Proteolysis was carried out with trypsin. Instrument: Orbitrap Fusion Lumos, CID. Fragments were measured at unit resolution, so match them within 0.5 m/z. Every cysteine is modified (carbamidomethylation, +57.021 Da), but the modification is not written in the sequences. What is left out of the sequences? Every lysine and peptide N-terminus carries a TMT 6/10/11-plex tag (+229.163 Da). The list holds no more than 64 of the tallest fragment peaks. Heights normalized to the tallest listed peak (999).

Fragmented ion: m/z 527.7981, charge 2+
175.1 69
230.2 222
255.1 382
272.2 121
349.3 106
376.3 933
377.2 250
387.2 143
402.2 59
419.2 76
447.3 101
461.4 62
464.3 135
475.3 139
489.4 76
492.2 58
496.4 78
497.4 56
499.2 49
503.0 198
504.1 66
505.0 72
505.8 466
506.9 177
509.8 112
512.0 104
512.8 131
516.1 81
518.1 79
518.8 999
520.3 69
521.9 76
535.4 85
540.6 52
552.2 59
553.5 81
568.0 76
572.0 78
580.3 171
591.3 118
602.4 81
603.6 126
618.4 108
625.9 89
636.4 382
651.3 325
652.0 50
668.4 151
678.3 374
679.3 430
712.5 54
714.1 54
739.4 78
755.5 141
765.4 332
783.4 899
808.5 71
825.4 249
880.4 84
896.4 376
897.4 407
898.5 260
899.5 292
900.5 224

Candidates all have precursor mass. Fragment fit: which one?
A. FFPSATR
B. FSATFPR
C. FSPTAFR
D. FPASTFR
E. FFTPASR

Choice B, FSATFPR. The number of matched b and y ions is 4 for A, 12 for B, 6 for C, 6 for D and 4 for E.

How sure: 99%
Marked peaks: 175.1 is y1 +R | 272.2 is y2 +P | 419.2 is y3 +F | 520.3 is y4 +T | 591.3 is y5 +A | 678.3 is y6 +S | 464.3 is b2 +FS | 535.4 is b3 +A | 636.4 is b4 +T | 783.4 is b5 +F | 880.4 is b6 +P | 402.2 is y3-NH3 | 618.4 is b4-H2O | 765.4 is b5-H2O | 349.3 is a1 | 518.8 is prec-H2O++